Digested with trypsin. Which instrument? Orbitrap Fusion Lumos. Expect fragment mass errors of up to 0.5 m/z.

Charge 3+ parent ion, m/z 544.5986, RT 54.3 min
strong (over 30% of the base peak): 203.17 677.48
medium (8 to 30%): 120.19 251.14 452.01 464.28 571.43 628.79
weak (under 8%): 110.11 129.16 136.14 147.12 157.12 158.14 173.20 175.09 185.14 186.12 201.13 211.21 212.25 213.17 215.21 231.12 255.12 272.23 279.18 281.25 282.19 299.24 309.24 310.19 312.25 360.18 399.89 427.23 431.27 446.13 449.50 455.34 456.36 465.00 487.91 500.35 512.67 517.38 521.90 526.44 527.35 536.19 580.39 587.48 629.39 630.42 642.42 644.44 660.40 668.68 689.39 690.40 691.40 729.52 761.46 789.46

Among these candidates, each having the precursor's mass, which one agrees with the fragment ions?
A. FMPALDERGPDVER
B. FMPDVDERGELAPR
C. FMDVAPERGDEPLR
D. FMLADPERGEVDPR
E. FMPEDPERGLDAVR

(B)
How many b and y ions does each candidate match? 5 for A, 13 for B, 5 for C, 7 for D and 9 for E.

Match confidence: near certain, 99%
Assigned peaks:
F immonium	120.19
y1+	175.09
a2+	251.14
y2+	272.23
b2+	279.18
y7++	399.89
y12+++	452.01
y4+	456.36
y8++	464.28
y9++	521.90
y10++	571.43
y11++	628.79
y6+	642.42
y12++	677.48